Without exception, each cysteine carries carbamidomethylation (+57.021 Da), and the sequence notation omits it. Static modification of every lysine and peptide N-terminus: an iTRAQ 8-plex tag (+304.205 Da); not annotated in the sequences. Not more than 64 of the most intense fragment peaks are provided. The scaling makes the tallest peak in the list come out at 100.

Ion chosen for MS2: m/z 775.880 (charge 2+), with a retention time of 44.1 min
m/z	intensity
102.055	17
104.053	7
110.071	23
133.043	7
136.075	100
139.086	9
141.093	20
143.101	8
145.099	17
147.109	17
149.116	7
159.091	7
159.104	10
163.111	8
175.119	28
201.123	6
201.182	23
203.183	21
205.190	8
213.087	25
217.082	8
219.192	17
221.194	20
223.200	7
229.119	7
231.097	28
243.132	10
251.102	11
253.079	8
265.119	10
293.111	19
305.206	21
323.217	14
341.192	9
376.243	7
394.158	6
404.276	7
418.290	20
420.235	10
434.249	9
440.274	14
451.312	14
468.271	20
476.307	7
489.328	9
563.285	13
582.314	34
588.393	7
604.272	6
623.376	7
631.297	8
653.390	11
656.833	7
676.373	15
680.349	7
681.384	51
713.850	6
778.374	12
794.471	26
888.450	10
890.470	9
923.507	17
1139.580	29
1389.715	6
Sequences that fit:
1. YNVLETDYET	very strong
PTMs: only the fixed ones
Calculated monoisotopic mass: 1549.7455 Da
Intensity explained: 37%
Precursor neutral mass: 1549.745 Da
Residues the ladder does not order: T6-D7, Y8-T10
Assigned peaks: 136.075 is immonium Y, 681.384 is b_3+, 582.314 is b_2+, 1139.580 is b_7+, 231.097 is y_2-H2O+, 794.471 is b_4+, 468.271 is b_1+, 923.507 is b_5+, 102.055 is y_1-H2O+, 440.274 is a_1+, 653.390 is a_3+, 394.158 is y_3-H2O+

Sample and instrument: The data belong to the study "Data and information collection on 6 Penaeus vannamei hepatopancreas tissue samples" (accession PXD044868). organism=Penaeus vannamei. The sample: material: hepatopancreas; treatment: white spot syndrome virus infection; time: 12 h post infection. For digestion, trypsin was used. The instrument in this experiment was Q Exactive HF.